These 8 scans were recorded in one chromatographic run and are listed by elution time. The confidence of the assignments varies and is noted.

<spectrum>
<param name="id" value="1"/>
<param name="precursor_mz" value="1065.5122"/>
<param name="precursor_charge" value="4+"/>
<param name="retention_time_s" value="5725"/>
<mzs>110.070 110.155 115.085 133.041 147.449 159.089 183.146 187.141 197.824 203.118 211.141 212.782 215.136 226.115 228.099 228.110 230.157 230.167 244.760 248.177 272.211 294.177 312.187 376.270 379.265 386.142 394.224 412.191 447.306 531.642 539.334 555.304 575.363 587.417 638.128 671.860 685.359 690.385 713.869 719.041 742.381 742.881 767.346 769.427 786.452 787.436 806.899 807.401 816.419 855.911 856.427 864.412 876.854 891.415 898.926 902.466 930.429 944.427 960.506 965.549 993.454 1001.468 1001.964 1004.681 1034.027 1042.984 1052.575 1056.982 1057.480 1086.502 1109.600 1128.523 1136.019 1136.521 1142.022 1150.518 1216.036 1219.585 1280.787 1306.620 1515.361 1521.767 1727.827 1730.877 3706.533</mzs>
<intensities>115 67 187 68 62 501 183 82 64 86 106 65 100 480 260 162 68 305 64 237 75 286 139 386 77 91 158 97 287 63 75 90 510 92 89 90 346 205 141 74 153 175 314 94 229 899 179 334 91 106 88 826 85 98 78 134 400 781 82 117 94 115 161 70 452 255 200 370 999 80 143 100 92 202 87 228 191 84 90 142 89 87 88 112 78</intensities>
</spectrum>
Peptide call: (+229.16)-K(+229.16)FC(+57.02)ASGPYGGEDC(+57.02)PQWMVPITISTSEDPN(+0.98)QAK(+229.16) - 99%
Marked peaks: 787.436 is y(5) | 864.412 is b(12)++ | 944.427 is b(13)++ | 575.363 is y(3) | 159.089 is imm(W) | 226.115 is internal-PQ | 376.270 is y(1) | 1056.982 is b(15)++ | 685.359 is b(8)++ | 807.401 is b(11)++ isotope | 230.167 is cleaved tag | 447.306 is y(2) | 294.177 is internal-PIT-H2O | 690.385 is y(4) | 1052.575 is b(5) | 183.146 is internal-PI-CO | 806.899 is b(11)++ | 742.881 is b(10)++ isotope | 394.224 is y(5)++ | 742.381 is b(10)++ | 1109.600 is b(6) | 1306.620 is y(10) | 713.869 is b(9)++ | 312.187 is internal-PIT | 902.466 is y(6) | 965.549 is b(4) | 1730.877 is y(14) | 211.141 is internal-PI | 215.136 is internal-IT | 412.191 is internal-PQW | 587.417 is b(1) | 386.142 is internal-C(+57.02)PQ | 555.304 is b(6)++ | 1727.827 is b(12) | 1219.585 is y(9) | 187.141 is internal-IT-CO | 133.041 is imm(C(cam))

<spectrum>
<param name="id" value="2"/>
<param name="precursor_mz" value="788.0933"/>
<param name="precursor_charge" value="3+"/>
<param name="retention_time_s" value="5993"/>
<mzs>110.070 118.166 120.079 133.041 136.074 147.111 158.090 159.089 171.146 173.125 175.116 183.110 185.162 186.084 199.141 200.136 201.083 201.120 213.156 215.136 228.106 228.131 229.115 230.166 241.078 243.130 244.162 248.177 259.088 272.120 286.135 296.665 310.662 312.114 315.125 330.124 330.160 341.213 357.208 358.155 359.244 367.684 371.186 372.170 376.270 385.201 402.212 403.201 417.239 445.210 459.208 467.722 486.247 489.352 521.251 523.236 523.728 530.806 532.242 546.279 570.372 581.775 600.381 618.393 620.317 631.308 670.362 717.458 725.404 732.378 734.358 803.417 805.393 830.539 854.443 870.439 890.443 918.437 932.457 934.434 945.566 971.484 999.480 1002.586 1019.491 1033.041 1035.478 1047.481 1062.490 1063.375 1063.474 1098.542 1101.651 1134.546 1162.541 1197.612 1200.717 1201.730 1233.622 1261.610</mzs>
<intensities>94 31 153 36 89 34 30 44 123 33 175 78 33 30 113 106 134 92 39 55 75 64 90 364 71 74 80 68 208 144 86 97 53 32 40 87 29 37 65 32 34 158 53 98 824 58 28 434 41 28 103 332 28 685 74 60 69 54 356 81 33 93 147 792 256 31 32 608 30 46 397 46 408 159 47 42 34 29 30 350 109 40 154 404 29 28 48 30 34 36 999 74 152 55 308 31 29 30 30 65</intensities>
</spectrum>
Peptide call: (+229.16)-M(+31.99)QVNAEEVVVGDLVEIK(+229.16) - 90%
Marked peaks: 1063.474 is b(7) | 376.270 is y(1) | 618.393 is y(3) | 489.352 is y(2) | 717.458 is y(4) | 805.393 is b(5) | 1002.586 is y(7) | 734.358 is b(4) | 230.166 is cleaved tag | 934.434 is b(6) | 1162.541 is b(8) | 620.317 is b(3) | 259.088 is internal-EE | 830.539 is y(5) | 1101.651 is y(8) | 600.381 is y(3)-H2O | 272.120 is internal-VGD | 201.083 is internal-AE | 171.146 is internal-VV-CO | 199.141 is internal-VV | 945.566 is y(6) | 200.136 is internal-QV-CO | 201.120 is internal-EV-CO | 229.115 is internal-EV | 330.124 is internal-AEE | 286.135 is internal-GDL | 521.251 is b(2) | 243.130 is internal-EI | 241.078 is internal-EE-H2O | 1261.610 is b(9) | 228.131 is internal-QV | 385.201 is internal-VGDL | 1134.546 is a(8) | 215.136 is internal-EI-CO | 371.186 is internal-VVGD | 1035.478 is a(7) | 315.125 is internal-NAE | 213.156 is internal-LV | 359.244 is y(1)-NH3 | 185.162 is internal-LV-CO | 312.114 is internal-AEE-H2O | 358.155 is internal-EEV | 1201.730 is y(9) isotope | 158.090 is internal-NA-CO | 186.084 is internal-NA | 1200.717 is y(9)

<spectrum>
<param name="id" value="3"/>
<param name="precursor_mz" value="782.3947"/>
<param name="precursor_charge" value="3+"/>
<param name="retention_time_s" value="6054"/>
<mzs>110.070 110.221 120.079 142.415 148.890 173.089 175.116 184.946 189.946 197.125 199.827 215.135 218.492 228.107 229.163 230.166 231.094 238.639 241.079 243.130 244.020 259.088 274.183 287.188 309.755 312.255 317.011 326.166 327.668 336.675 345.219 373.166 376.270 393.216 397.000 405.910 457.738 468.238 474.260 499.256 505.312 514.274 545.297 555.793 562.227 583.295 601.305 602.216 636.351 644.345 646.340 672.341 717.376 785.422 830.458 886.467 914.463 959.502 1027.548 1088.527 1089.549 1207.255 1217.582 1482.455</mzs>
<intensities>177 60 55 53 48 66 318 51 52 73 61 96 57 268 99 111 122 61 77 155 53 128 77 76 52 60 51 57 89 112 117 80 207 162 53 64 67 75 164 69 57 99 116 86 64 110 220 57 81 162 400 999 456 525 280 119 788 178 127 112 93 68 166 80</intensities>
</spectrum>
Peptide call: (+229.16)-GS(-18.01)ASSALELTEEELATAEAVR - 40%; else (+229.16)-GSAS(-18.01)SALELTEEELATAEAVR - 40%; else (+229.16)-GSASS(-18.01)ALELTEEELATAEAVR - 5%
Marked peaks, taking the likeliest candidate: 672.341 is b(6) | 914.463 is b(8) | 785.422 is b(7) | 717.376 is y(7) | 646.340 is y(6) | 175.116 is y(1) | 830.458 is y(8) | 601.305 is b(5) | 959.502 is y(9) | 1217.582 is y(11) | 474.260 is y(4) | 644.345 is a(6) | 243.130 is internal-LE | 259.088 is internal-EE | 1027.548 is b(9) | 231.094 is internal-TE | 886.467 is a(8) | 345.219 is y(3) | 545.297 is y(5) | 230.166 is cleaved tag | 583.295 is b(5)-H2O | 514.274 is b(4) | 215.135 is internal-LT | 373.166 is internal-ATAE | 241.079 is internal-EE-H2O | 274.183 is y(2) | 287.188 is b(1) | 197.125 is internal-LT-H2O | 173.089 is internal-AT

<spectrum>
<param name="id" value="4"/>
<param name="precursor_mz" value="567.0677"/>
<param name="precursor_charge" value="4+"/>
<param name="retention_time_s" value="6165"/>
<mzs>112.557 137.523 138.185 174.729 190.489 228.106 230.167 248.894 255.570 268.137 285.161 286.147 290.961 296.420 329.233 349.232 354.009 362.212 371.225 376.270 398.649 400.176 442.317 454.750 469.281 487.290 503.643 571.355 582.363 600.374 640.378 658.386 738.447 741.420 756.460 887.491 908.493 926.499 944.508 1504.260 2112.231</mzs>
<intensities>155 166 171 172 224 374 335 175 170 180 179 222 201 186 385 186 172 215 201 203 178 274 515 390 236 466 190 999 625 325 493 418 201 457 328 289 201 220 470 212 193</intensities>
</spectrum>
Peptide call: unidentified

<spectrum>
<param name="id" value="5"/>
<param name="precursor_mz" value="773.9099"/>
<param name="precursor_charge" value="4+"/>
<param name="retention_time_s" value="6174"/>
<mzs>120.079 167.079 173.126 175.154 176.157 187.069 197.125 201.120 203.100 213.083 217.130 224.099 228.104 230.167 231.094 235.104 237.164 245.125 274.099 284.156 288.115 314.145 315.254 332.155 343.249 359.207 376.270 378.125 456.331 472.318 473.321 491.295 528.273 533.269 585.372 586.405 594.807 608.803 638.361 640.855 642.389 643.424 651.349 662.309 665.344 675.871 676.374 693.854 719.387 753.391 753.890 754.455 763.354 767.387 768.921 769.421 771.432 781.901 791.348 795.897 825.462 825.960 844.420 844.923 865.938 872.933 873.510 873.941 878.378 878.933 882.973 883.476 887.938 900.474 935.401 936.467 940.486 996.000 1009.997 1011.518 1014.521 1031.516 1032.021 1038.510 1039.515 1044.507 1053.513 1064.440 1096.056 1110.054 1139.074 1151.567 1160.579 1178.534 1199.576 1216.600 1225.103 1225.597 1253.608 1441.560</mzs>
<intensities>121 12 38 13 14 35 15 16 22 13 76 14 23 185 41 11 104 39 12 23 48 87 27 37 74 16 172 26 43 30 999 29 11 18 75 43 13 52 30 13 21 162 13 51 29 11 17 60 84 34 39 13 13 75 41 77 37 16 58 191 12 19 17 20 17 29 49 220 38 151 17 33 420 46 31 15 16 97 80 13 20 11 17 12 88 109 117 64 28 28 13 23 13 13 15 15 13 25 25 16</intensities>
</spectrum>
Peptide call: (+229.16)-LLEGEEC(+57.02)RIGFGPSPFSLTEGLPK(+229.16) at M+1 - 99%
Marked peaks: 473.321 is y(2) | 887.938 is b(14)++ | 795.897 is b(12)++ | 230.167 is cleaved tag | 376.270 is y(1) | 643.424 is y(4) | 878.933 is b(14)-H2O++ | 120.079 is imm(F) | 1053.513 is b(17)++ | 1044.507 is b(17)-H2O++ | 237.164 is y(2)++ | 314.145 is internal-SPF-H2O | 1009.997 is b(16)++ | 217.130 is internal-PF-CO | 585.372 is b(3) | 767.387 is b(11)++ | 343.249 is b(1) | 693.854 is b(10)++ | 608.803 is b(8)++ | 873.510 is y(6) | 288.115 is internal-TEG | 900.474 is b(6) | 456.331 is b(2) | 586.405 is y(3) | 231.094 is internal-TE | 245.125 is internal-PF | 173.126 is internal-SL-CO | 332.155 is internal-SPF | 771.432 is b(5) | 187.069 is internal-EG | 665.344 is b(9)++ | 1110.054 is b(18)++ | 315.254 is a(1) | 1225.597 is b(20)++ isotope | 1253.608 is b(21)++ | 1151.567 is b(19)-H2O++ | 203.100 is internal-TE-CO | 642.389 is b(4) | 844.923 is b(13)++ isotope | 844.420 is b(13)++ | 201.120 is internal-SL | 936.467 is b(15)++ | 1199.576 is b(8)-NH3 | 1216.600 is b(8) | 213.083 is internal-TE-H2O | 754.455 is y(5)-H2O | 1225.103 is b(20)++ | 1160.579 is b(19)++ | 235.104 is internal-FS

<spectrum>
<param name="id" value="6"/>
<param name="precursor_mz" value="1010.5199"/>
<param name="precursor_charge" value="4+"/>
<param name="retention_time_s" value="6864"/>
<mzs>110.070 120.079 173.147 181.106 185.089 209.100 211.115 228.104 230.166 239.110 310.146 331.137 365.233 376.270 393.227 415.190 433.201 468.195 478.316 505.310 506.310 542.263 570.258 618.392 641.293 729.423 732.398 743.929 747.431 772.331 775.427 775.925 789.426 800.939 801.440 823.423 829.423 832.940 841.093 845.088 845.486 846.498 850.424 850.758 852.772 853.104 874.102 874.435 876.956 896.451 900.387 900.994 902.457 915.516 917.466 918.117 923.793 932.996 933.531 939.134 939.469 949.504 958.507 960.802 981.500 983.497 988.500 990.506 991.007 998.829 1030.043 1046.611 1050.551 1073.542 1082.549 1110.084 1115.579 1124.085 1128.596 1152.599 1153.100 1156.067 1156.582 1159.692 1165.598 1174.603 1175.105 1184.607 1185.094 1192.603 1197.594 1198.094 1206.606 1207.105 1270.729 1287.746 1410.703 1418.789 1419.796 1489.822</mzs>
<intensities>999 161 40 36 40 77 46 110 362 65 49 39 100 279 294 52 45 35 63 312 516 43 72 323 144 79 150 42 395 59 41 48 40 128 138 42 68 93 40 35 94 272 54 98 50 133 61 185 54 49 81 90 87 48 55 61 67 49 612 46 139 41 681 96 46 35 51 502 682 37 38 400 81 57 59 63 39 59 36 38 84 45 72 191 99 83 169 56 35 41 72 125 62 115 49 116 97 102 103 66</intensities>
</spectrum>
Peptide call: (+229.16)-YLPELM(+15.99)AEK(+229.16)DSLDPSFTHAMQLLSVEIEK(+229.16) at M+1 - 90%
Marked peaks: 110.070 is imm(H) | 991.007 is b(13)++ isotope | 933.531 is y(6) | 506.310 is b(2) | 990.506 is b(13)++ | 1046.611 is y(7) | 747.431 is y(4) | 230.166 is cleaved tag | 618.392 is y(3) | 505.310 is y(2) | 393.227 is b(1) | 376.270 is y(1) | 846.498 is y(5) | 1159.692 is y(8) | 874.435 is b(19)+++ isotope | 120.079 is imm(F) | 732.398 is b(4) | 641.293 is internal-PSFTHA | 1198.094 is b(17)-NH3++ | 1287.746 is y(9) | 1207.105 is b(17)++ isotope | 1419.796 is y(10) isotope | 1418.789 is y(10) | 365.233 is a(1) | 850.758 is b(18)+++ isotope | 845.486 is b(5) | 832.940 is b(10)++ | 729.423 is y(4)-H2O | 209.100 is internal-HA | 570.258 is internal-PSFTH | 1197.594 is b(17)-H2O++ | 1489.822 is y(11) | 239.110 is internal-TH | 478.316 is a(2) | 1206.606 is b(17)++ | 874.102 is b(19)+++ | 1082.549 is b(15)++ | 1073.542 is b(15)-H2O++ | 850.424 is b(18)+++ | 1270.729 is y(9)-NH3 | 310.146 is internal-THA | 932.996 is b(12)++ | 775.925 is b(9)++ isotope | 915.516 is y(6)-H2O | 211.115 is internal-TH-CO | 981.500 is b(13)-H2O++ | 433.201 is internal-PSFT | 1192.603 is b(8) | 775.427 is b(9)++ | 949.504 is y(21)+++ | 185.089 is internal-PS | 331.137 is internal-AMQ | 1030.043 is y(16)++ | 1128.596 is b(8)-CH4SO | 181.106 is internal-HA-CO | 468.195 is internal-HAMQ

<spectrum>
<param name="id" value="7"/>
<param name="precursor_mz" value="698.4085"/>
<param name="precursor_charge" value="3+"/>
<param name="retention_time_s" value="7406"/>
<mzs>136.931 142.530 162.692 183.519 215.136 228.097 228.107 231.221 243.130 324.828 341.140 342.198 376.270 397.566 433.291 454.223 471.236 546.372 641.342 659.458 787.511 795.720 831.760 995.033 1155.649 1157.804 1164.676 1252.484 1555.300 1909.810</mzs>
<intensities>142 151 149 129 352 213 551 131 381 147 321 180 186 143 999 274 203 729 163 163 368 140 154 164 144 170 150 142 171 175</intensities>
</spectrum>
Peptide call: ELVEIAVPENLVGAILGK(+229.16) - 90%
Marked peaks: 433.291 is y(2) | 546.372 is y(3) | 243.130 is b(2) | 787.511 is y(6) | 215.136 is a(2) | 341.140 is internal-PEN | 454.223 is internal-PENL | 471.236 is b(4) | 376.270 is y(1) | 342.198 is b(3) | 659.458 is y(4)

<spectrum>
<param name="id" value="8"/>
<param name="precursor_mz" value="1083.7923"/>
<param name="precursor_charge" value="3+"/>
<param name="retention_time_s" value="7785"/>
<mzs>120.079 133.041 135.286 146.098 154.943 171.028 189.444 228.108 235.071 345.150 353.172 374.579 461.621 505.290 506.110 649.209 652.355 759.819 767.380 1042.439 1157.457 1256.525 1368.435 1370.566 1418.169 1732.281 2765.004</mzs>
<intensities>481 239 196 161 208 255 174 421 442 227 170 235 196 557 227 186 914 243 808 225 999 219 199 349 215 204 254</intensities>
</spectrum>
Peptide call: (+229.16)-GFAFDC(+57.02)DDVNFTTDNLC(+57.02)FVGLMSM(+15.99)ID - 45%; else (+229.16)-GFAFDC(+57.02)DDVNFTTDNLC(+57.02)FVGLM(+15.99)SMID - 45%
Marked peaks, taking the likeliest candidate: 1157.457 is b(8) | 652.355 is b(4) | 767.380 is b(5) | 505.290 is b(3) | 120.079 is imm(F) | 235.071 is internal-SM(+15.99) | 1370.566 is b(10) | 133.041 is imm(C(cam)) | 506.110 is internal-DC(+57.02)DD | 1042.439 is b(7) | 1256.525 is b(9)

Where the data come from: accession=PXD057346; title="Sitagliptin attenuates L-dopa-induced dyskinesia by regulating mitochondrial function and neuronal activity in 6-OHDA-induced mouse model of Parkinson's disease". The sample derives from Mus musculus. Experimental condition: run type: fraction series; material: striatum; mixed conditions: vehicle + L-dopa and sitagliptin + L-dopa; fraction: fraction 11. Proteolytic enzyme: trypsin. Spectra were recorded on Orbitrap Exploris 240 using HCD fragmentation.